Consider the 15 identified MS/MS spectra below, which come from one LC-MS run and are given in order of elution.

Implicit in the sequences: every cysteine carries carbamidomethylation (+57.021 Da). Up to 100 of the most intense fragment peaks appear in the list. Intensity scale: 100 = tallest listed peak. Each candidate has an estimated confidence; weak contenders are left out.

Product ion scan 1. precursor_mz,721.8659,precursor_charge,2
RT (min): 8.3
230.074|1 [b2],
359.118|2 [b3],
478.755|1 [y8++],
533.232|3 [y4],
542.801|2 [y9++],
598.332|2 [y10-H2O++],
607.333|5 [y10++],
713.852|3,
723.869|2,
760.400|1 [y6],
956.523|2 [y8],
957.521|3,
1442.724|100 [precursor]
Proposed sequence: NDEKPVKVDENR [fairly confident, 90%]
Molecular formula: C59H99N19O23
Backbone bonds with an ion: 5 of 11
Measured neutral mass: 1441.717 Da
Order not fixed by the main ion series: N1-D2, P5-V6, K7-V8, D9-R12

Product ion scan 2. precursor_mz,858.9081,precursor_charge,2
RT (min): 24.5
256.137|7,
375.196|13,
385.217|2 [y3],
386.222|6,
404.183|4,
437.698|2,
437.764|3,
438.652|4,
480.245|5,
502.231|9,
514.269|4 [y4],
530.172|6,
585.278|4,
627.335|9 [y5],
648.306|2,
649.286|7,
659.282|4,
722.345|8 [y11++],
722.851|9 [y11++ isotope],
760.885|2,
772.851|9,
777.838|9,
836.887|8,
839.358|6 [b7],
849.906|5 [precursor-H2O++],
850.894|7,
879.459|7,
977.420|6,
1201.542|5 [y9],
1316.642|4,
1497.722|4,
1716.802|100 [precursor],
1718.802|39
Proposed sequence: TTAELCYHNLEHTK [fairly confident, 90%]
Molecular formula: C73H113N21O25S
Backbone bonds with an ion: 6 of 13
Measured neutral mass: 1715.802 Da
Order not fixed by the main ion series: T1-A3, E4-L5, C6-Y7, H8-N9, H12-K14

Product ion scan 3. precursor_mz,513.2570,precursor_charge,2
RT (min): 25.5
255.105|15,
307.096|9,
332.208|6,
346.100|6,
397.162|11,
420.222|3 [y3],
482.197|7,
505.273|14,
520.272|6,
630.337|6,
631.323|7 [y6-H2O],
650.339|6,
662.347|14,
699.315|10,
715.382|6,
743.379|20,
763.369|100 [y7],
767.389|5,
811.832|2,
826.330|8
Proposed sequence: YVNASAWSK [fairly confident, 90%]
Molecular formula: C47H68N12O14
Backbone bonds with an ion: 2 of 8
Measured neutral mass: 1024.499 Da
Order not fixed by the main ion series: Y1-V2, N3-A6, W7-K9

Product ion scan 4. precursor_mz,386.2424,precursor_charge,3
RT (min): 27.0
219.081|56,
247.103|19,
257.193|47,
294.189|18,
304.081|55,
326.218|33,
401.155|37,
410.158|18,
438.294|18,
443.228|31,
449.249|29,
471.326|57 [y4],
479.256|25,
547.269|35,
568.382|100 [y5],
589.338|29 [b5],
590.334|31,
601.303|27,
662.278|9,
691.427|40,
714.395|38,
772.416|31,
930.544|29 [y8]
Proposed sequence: ILAQYPPVKK [fairly confident, 90%]
Molecular formula: C56H93N13O13
Backbone bonds with an ion: 3 of 9
Measured neutral mass: 1155.705 Da
Order not fixed by the main ion series: A3-Y5, P7-K10

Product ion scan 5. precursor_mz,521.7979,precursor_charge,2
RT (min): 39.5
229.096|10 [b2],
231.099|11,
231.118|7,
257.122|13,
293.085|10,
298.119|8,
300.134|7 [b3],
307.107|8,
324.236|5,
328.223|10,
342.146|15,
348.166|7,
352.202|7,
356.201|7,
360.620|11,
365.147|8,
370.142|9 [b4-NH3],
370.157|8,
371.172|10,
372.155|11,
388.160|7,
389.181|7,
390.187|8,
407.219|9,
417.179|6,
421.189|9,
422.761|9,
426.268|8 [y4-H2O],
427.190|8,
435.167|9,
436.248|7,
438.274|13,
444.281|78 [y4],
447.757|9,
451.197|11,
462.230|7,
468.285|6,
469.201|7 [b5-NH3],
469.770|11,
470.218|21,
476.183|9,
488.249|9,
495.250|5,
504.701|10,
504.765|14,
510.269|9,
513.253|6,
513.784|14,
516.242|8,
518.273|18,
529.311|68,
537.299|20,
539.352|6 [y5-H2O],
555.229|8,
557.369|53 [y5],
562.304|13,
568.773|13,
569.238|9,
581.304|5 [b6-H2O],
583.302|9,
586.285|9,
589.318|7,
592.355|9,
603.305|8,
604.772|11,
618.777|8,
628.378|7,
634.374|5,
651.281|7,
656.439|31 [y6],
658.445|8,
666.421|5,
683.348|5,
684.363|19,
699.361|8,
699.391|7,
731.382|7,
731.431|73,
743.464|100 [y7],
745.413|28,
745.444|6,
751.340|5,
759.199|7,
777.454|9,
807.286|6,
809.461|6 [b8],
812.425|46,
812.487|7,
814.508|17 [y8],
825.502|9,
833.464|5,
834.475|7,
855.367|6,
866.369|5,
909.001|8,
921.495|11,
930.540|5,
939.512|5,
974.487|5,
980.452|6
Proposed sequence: NNASVLPLSK [confident, 99%]
Molecular formula: C45H79N13O15
Backbone bonds with an ion: 6 of 9
Measured neutral mass: 1041.581 Da
Order not fixed by the main ion series: P7-L8, S9-K10

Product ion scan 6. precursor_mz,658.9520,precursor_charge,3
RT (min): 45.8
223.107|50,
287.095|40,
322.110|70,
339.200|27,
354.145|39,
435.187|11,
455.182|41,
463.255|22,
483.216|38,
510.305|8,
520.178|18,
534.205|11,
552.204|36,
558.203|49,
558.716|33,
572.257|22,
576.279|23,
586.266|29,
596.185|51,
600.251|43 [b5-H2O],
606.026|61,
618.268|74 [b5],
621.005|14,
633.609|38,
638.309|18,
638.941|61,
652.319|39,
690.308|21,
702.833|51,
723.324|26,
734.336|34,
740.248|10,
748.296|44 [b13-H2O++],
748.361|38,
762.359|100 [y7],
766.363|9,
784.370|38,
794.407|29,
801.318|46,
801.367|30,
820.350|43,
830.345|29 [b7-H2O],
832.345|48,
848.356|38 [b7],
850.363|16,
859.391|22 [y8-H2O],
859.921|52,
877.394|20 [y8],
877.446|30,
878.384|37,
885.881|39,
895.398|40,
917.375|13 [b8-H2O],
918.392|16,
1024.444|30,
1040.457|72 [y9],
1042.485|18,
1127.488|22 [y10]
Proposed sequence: HDAFFETSYDGNESVEK [fairly confident, 90%]
Molecular formula: C86H119N21O33
Backbone bonds with an ion: 5 of 16
Measured neutral mass: 1973.834 Da
Order not fixed by the main ion series: H1-F5, E6-T7, G11-K17

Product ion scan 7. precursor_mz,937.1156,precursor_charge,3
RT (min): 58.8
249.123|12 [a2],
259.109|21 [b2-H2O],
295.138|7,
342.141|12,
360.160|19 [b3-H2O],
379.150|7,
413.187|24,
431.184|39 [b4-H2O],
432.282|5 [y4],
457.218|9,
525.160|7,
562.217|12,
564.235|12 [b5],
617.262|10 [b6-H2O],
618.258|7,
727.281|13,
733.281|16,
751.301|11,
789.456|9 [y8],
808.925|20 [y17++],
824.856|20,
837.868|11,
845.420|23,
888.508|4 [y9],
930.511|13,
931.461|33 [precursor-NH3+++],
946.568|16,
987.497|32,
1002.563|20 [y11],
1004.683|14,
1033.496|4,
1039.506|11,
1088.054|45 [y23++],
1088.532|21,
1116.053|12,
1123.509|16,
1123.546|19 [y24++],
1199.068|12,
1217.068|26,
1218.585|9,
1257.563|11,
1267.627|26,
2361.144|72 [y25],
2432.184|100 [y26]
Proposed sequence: EFTADADSDGALVHTGGYGGVAGQTLTAK [fairly confident, 90%]
Molecular formula: C120H185N33O45
Backbone bonds with an ion: 9 of 28
Measured neutral mass: 2808.325 Da
Order not fixed by the main ion series: E1-T3, D7-L12, V13-Y18, A22-T25, L26-K29

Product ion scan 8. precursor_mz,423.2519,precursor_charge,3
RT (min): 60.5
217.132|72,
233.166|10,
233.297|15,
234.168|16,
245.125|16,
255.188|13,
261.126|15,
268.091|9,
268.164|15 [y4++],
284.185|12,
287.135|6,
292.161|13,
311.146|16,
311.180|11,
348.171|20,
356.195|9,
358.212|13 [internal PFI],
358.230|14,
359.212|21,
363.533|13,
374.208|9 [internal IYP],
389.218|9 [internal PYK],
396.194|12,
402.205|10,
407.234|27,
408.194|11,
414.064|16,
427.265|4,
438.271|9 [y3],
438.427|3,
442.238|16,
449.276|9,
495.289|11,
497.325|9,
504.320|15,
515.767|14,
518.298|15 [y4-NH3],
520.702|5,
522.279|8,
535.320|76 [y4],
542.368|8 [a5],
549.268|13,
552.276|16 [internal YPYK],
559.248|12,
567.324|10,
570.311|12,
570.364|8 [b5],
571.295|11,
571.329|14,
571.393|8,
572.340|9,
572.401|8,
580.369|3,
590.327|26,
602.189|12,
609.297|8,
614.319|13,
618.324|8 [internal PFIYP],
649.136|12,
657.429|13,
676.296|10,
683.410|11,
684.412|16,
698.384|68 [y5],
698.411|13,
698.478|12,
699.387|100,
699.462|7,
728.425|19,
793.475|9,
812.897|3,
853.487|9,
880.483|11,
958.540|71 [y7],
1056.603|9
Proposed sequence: IVPFIYPYKK [fairly confident, 90%]
Molecular formula: C66H98N12O13
Backbone bonds with an ion: 4 of 9
Measured neutral mass: 1266.734 Da
Order not fixed by the main ion series: I1-P3, F4-I5, Y8-K10

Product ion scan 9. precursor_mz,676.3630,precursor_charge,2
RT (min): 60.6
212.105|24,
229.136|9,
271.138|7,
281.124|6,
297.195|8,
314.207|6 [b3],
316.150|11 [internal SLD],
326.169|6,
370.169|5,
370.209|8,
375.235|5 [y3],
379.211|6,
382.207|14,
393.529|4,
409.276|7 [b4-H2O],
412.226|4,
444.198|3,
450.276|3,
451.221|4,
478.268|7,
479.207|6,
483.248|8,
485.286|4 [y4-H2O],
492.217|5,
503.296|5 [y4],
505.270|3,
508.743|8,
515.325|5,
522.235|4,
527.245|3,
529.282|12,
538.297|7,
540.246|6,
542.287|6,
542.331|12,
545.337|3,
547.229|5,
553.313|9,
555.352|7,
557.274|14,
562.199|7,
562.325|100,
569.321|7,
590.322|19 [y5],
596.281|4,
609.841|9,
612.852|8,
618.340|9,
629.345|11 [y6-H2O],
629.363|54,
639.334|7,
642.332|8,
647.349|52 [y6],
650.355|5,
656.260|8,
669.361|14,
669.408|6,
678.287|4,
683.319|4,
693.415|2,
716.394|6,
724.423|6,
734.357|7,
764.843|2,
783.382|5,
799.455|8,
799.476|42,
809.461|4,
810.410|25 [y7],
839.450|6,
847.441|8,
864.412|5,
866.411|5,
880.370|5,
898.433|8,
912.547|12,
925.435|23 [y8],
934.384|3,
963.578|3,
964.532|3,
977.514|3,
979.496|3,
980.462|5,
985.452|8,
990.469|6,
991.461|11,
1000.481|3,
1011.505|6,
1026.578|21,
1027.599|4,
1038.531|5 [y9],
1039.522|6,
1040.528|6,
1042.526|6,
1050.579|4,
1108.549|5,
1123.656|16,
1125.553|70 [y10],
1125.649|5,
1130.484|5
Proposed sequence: LISLDYGSQLSR [confident, 99%]
Molecular formula: C59H98N16O20
Backbone bonds with an ion: 8 of 11
Measured neutral mass: 1350.711 Da
Order not fixed by the main ion series: L10-R12

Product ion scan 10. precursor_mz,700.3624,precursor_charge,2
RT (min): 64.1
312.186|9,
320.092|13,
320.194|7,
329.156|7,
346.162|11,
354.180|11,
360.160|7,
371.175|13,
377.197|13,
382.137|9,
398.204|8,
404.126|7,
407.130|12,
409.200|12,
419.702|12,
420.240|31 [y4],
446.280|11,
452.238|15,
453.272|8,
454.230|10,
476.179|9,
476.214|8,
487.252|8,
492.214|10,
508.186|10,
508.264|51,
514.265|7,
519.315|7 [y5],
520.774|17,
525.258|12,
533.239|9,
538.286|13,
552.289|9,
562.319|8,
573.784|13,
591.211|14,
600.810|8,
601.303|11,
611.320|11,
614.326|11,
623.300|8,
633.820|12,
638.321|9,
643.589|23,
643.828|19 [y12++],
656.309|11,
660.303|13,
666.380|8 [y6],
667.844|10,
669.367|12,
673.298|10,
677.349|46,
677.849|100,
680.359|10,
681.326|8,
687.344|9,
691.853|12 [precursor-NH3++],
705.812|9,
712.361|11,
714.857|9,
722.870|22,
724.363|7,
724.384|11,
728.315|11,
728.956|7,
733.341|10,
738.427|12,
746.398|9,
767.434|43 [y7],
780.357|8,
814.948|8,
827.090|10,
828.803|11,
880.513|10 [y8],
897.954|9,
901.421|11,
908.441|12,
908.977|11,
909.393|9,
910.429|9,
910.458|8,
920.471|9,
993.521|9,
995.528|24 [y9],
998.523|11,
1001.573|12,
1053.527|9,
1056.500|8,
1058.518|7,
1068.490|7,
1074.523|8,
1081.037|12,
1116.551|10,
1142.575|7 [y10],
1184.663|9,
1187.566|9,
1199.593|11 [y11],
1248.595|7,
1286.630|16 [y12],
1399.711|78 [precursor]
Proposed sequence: ISGM(+15.99)DITFVTTAK [fairly confident, 90%]
Molecular formula: C61H102N14O21S
Backbone bonds with an ion: 9 of 12
Measured neutral mass: 1398.710 Da
Order not fixed by the main ion series: T10-K13

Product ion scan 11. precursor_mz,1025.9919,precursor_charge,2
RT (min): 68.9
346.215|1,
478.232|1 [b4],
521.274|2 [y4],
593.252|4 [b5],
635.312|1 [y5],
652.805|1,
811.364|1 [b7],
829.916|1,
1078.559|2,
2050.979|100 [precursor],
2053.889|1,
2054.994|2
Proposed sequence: KAYDDFAYLESINPNYK [fairly confident, 90%]
Molecular formula: C95H135N21O30
Backbone bonds with an ion: 5 of 16
Measured neutral mass: 2049.969 Da
Order not fixed by the main ion series: K1-D4, F6-A7, Y8-I12, P14-K17

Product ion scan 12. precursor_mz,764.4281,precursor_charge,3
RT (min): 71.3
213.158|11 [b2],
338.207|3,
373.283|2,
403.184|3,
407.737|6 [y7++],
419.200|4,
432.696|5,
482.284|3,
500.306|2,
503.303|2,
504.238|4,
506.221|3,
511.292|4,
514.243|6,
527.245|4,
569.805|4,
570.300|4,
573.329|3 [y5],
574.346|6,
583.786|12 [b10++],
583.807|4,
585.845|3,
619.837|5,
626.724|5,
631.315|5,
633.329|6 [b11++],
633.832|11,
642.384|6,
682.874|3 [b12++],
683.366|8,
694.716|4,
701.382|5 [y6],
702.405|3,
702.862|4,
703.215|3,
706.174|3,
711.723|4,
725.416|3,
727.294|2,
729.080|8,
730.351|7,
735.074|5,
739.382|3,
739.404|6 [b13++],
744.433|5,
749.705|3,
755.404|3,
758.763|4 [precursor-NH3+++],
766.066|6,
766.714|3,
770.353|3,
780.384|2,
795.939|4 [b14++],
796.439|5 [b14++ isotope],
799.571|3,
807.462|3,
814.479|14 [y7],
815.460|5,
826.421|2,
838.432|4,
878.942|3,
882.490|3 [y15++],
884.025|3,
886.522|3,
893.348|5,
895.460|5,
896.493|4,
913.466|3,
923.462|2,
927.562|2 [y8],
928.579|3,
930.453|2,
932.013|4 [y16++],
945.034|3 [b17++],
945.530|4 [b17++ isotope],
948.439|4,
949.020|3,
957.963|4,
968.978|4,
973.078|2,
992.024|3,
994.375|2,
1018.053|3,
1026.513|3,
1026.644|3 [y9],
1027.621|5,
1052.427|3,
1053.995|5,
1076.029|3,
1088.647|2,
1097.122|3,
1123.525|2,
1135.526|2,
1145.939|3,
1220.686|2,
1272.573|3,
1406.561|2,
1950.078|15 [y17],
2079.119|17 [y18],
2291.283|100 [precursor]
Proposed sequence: VIESVEDRTHVVIIQAVLDR [confident, 99%]
Molecular formula: C100H171N29O32
Backbone bonds with an ion: 11 of 19
Measured neutral mass: 2290.262 Da
Order not fixed by the main ion series: V1-I2, E6-H10, A16-V17, L18-R20

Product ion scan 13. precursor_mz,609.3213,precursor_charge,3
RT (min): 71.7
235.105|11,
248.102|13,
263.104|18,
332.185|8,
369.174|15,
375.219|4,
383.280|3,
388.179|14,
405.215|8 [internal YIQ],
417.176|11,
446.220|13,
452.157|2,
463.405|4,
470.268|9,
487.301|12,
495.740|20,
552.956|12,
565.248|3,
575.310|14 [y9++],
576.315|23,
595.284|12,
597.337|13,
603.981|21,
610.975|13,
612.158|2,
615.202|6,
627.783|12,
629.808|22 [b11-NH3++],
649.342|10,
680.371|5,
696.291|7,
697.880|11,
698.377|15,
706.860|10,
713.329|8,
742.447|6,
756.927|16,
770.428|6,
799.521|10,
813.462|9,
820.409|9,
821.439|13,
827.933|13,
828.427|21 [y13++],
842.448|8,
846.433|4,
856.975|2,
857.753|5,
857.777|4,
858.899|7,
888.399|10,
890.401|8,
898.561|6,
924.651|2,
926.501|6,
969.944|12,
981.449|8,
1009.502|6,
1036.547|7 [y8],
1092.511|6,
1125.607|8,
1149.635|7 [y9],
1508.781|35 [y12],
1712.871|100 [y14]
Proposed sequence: IGFDLMLNENKYIQK [fairly confident, 90%]
Molecular formula: C83H132N20O24S
Backbone bonds with an ion: 5 of 14
Measured neutral mass: 1824.942 Da
Order not fixed by the main ion series: D4-M6, N8-K15

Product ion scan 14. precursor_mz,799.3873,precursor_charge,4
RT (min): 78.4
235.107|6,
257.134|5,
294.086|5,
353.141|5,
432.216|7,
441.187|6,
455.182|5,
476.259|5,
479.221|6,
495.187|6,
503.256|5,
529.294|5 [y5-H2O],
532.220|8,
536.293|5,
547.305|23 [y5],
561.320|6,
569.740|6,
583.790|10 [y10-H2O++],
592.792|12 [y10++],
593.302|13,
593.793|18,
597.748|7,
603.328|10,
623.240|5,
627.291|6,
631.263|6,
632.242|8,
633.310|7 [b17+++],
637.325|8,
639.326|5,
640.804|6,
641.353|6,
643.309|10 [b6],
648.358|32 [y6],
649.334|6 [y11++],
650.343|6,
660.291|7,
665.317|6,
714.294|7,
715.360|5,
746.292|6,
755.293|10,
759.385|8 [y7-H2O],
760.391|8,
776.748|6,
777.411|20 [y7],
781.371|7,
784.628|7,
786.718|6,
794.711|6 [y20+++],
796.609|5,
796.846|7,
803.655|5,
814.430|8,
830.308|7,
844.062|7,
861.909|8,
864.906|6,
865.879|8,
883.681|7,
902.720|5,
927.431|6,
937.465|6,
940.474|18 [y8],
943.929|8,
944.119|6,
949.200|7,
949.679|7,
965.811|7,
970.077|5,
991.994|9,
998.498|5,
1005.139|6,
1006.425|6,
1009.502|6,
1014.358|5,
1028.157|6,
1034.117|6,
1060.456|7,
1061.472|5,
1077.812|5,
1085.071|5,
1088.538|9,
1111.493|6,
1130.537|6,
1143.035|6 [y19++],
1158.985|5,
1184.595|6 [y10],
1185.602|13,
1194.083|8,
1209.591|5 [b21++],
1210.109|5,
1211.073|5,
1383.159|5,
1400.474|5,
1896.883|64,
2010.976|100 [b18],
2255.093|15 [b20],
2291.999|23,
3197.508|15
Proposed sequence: ATSHFVGLPDSQIHFMELPFYETGTIEK [fairly confident, 90%]
Molecular formula: C147H216N34O44S
Backbone bonds with an ion: 9 of 27
Measured neutral mass: 3193.520 Da
Order not fixed by the main ion series: A1-V6, G7-L8, D10-E17, P19-F20, G24-K28

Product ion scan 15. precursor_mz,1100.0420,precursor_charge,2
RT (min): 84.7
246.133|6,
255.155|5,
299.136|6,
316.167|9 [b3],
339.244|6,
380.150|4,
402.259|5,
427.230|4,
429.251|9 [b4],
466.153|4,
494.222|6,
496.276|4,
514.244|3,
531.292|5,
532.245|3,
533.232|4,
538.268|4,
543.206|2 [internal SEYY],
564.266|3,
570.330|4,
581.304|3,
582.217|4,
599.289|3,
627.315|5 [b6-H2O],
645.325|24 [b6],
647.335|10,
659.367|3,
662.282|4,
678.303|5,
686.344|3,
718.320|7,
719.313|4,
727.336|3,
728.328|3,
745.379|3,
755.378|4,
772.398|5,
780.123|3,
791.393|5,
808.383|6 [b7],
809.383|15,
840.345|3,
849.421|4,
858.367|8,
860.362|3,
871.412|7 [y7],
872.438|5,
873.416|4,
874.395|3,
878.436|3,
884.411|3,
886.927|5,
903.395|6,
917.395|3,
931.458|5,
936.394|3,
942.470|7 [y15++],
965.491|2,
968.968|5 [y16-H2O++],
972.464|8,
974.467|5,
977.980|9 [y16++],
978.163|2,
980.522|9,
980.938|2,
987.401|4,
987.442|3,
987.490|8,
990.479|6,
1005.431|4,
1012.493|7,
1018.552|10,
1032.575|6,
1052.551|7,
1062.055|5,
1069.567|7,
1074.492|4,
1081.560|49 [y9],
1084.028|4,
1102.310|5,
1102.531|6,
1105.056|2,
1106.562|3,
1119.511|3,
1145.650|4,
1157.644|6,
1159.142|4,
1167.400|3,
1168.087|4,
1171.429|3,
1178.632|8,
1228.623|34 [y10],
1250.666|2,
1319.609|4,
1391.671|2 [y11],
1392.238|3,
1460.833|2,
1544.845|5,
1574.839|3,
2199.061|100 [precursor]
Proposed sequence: LMALSEYYFPIFEETFAK [fairly confident, 90%]
Molecular formula: C107H151N19O29S
Backbone bonds with an ion: 8 of 17
Measured neutral mass: 2198.069 Da
Order not fixed by the main ion series: L1-M2, S5-E6, P10-I11, F12-K18

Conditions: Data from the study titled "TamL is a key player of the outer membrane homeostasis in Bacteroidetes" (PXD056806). Source species: Flavobacterium johnsoniae. For digestion, trypsin was used. Instrument | timsTOF Pro.